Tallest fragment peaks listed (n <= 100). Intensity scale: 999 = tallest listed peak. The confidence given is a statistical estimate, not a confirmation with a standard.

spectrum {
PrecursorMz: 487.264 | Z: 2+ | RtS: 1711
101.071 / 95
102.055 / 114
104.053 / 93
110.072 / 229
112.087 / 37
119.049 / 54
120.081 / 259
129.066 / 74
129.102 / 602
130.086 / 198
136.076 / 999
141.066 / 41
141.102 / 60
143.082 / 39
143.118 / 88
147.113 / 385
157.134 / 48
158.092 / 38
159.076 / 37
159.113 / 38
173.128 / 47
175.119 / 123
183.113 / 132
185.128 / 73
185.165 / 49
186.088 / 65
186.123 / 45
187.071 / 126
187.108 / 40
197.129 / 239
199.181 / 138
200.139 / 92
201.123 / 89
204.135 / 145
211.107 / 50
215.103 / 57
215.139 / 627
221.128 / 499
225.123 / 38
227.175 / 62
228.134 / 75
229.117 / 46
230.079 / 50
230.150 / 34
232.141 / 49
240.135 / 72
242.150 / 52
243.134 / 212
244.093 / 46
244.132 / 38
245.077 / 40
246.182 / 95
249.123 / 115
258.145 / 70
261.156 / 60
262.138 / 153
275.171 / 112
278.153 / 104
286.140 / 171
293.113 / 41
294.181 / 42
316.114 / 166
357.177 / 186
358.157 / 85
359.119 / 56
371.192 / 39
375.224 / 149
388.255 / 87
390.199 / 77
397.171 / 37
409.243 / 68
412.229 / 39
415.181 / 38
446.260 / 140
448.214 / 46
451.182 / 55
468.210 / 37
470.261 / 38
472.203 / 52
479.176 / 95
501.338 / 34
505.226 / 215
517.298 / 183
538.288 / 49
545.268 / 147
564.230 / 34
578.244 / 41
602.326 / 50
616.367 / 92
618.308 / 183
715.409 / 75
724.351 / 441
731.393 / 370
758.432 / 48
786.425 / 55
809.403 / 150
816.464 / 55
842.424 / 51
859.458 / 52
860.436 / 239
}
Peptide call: LEDDLQIK (confidence 90%)
Modified residues: none
Explained intensity: 30%
Measured neutral mass: 972.513 Da
Peak assignments: a2+ (215.139), y1-H2O+ (129.102), y1+ (147.113), y6+ (731.393), y7+ (860.436), b2+ (243.134), y1-NH3+ (130.086), int. DLQ (357.177), b7-H2O+ (809.403), immonium E (102.055), immonium Q (101.071), y5+ (616.367), y3+ (388.255), b3+ (358.157), int. DDLQ (472.203), y7-H2O+ (842.424), int. DLQI (470.261), b2-H2O+ (225.123), y4+ (501.338)

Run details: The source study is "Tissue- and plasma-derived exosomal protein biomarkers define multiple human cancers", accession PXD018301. The study's record names Homo sapiens and Mus musculus. Sample details: strain: 4T1 (breast cancer cell line); material: exosomes from cell culture supernatant; extract: sequential ultracentrifugation, tryptic digest. Digestion protease: trypsin. Peptides were fragmented with HCD.